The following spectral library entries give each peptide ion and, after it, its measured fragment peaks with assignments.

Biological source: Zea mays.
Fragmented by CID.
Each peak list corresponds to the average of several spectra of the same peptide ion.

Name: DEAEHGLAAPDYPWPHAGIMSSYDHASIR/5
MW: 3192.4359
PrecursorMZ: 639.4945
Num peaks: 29
446.264 23 y4
515.573 16 y14(3+)
547.923 29 y15(3+)
575.760 32
576.012 27
582.206 23 b5
583.321 39 y5
583.756 15 y10(2+)
642.299 27 y17(3+)
650.316 14
668.805 18 y12(2+)
696.653 22 y18(3+)
698.346 29 y6
704.328 24 y13(2+)
724.315 24 a7
734.299 13 b7-H2O
752.310 72 b7
767.346 25 y20(3+)
772.855 25 y14(2+)
821.381 80 y15(2+)
823.346 100 b8
861.408 17 y7
894.383 67 b9
914.422 14 y16(2+)
948.436 15 y8
962.947 25 y17(2+)
1036.472 16
1106.457 17 b11
1166.510 14 y10
Chance of being right: 99%

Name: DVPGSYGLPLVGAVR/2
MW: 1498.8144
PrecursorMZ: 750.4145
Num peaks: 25
187.105 6 a2
224.100 6 int PGS-H2O
242.110 11 int PGS
359.166 4
377.178 8
387.161 6
402.241 9 y4
405.170 6 int PGSY
444.182 5
462.192 6 int PGSYG
501.307 5 y5
529.270 3
547.281 15
557.265 7
576.277 7
614.390 3 y6
634.354 8 y13-H2O(2+)
643.361 100 y13(2+)
711.445 85 y7
824.528 11 y8
881.549 33 y9
1044.612 14 y10
1131.644 9 y11
1188.665 12 y12
1285.716 8 y13
Chance of being right: 99%

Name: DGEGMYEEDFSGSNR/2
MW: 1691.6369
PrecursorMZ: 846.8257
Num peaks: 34
302.092 13 b3
359.115 43 b4
387.124 9
414.155 50
415.150 8
433.209 28 y4
462.162 8 a5
490.159 14 b5
520.244 23 y5
563.202 12
579.237 15
608.195 12
635.205 9 b6-H2O
653.214 36 b6
667.306 47 y6
669.318 12
696.265 29 y12(2+)
704.323 9
782.252 25 b7
782.329 36 y7
783.266 23 b7+i
838.315 36 parent-NH3(2+)
840.357 12
841.357 15
849.374 16
911.294 20 b8
911.375 85 y8
939.418 15
1026.321 25 b9
1040.410 74 y9
1180.432 8
1203.477 100 y10
1205.475 22
1265.535 7
Chance of being right: 99%